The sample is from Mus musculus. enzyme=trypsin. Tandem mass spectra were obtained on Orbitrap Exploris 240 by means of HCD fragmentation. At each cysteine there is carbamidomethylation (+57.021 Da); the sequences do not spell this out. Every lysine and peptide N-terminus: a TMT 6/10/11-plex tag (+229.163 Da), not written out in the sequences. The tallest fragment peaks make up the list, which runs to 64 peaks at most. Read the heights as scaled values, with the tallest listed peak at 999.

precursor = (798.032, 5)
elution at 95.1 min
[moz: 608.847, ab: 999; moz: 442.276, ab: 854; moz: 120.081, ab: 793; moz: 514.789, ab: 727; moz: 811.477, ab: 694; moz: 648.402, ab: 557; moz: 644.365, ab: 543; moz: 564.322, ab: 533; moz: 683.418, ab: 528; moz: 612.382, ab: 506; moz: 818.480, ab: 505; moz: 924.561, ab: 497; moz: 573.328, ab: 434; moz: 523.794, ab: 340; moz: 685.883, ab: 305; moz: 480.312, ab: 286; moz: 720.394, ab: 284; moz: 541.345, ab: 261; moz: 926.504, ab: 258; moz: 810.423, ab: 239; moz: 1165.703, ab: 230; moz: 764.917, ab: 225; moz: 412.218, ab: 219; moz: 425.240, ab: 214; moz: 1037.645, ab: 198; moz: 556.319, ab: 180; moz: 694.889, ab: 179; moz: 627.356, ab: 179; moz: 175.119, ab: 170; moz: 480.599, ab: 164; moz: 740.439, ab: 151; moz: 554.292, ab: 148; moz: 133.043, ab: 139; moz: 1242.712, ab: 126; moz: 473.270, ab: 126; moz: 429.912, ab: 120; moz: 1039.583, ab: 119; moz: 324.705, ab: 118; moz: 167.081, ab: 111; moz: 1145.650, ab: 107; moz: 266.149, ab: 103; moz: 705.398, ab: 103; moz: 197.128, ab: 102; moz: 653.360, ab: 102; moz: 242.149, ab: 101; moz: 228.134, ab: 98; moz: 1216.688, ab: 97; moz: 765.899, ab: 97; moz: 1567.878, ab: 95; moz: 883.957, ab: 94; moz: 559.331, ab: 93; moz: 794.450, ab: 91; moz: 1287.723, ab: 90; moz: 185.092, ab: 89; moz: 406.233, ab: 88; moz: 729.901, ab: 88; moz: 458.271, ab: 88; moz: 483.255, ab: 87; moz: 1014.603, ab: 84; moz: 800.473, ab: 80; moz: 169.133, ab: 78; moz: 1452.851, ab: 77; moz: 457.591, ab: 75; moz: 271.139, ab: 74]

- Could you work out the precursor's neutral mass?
  By the relation M = (m/z − 1.00728) × 5, M is 3985.124 Da.

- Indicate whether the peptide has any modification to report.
  No, there is none to report.

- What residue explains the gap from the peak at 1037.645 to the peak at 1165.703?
  The two peaks differ by 128.058; this matches glutamine (Q), residue mass 128.059.

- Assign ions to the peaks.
  120.081 (imm(F)) | 133.043 (imm(C(cam))) | 167.081 (internal PS-H2O) | 169.133 (internal VP-CO) | 175.119 (y1) | 185.092 (internal PS) | 197.128 (internal VP) | 228.134 (internal VQ) | 242.149 (internal QI) | 266.149 (internal PAP) | 271.139 (internal QAA) | 324.705 (b4²⁺) | 412.218 (internal PSVQ) | 442.276 (y4) | 473.270 (b7²⁺) | 480.312 (b2) | 483.255 (internal PSVQA) | 514.789 (b8-H2O²⁺) | 523.794 (b8²⁺) | 541.345 (y5) | 554.292 (internal PSVQAA) | 564.322 (b9-H2O²⁺) | 573.328 (b9²⁺) | 608.847 (b10²⁺) | 612.382 (y6) | 644.365 (b11²⁺) | 648.402 (b4) | 683.418 (y7) | 685.883 (b12-H2O²⁺) | 694.889 (b12²⁺) | 765.899 (b13-H2O²⁺) | 794.450 (y8-NH3) | 810.423 (b14²⁺) | 811.477 (y8) | 883.957 (b15²⁺) | 924.561 (y9) | 1037.645 (y10) | 1145.650 (b9) | 1165.703 (y11) | 1216.688 (b10) | 1287.723 (b11) | 1452.851 (y14) | 1567.878 (y15)

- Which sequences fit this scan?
    LHPAPEATVAATCAFPSVQAAVDSTVQILQAAVPVAR [very high, 99%]
Another precursor seems to contribute: SISTSLPVLDLIDAIAPNAVR (3+, m/z 798.80): 556.319 (y5) | 627.356 (y6) | 705.398 (b5) | 740.439 (y7) | 818.480 (b6) | 926.504 (y9) | 1014.603 (b8) | 1039.583 (y10) | 1242.712 (b10)